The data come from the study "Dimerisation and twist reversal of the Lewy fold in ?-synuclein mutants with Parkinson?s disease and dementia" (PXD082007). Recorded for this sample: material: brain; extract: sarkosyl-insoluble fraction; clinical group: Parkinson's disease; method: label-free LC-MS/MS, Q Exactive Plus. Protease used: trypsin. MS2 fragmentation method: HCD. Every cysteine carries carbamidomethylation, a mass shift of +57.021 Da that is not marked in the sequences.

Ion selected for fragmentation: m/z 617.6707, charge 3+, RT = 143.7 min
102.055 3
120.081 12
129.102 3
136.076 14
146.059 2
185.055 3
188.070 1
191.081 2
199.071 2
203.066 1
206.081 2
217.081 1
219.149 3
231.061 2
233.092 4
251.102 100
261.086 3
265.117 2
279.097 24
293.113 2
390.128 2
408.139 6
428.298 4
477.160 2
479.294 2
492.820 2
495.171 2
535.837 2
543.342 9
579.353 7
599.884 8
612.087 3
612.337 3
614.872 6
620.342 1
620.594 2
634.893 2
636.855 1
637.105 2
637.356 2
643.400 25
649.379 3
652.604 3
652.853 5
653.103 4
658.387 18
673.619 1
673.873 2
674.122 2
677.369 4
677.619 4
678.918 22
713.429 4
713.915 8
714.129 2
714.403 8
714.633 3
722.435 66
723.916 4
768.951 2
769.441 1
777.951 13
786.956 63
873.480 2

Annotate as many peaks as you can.
428.30 (y7++) | 492.82 (y8++ +E) | 543.34 (y9++ +T) | 599.88 (y10++ +L) | 643.40 (y11++ +S) | 678.92 (y12++ +A) | 722.44 (y13++ +S) | 786.96 (y14++ +E) | 279.10 (b2 +DY) | 408.14 (b3 +E) | 495.17 (b4 +S) | 129.10 (y1-H2O) | 634.89 (y11-NH3++) | 713.43 (y13-H2O++) | 713.92 (y13-NH3++) | 777.95 (y14-H2O++) | 261.09 (b2-H2O) | 390.13 (b3-H2O) | 477.16 (b4-H2O) | 251.10 (a2) | 199.07 (int ES-H2O) | 217.08 (int ES) | 265.12 (int YE-CO) | 293.11 (int YE) | 102.06 (imm. E) | 136.08 (imm. Y)

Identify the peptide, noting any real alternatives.
DYESASLTEVRALLRK (99%)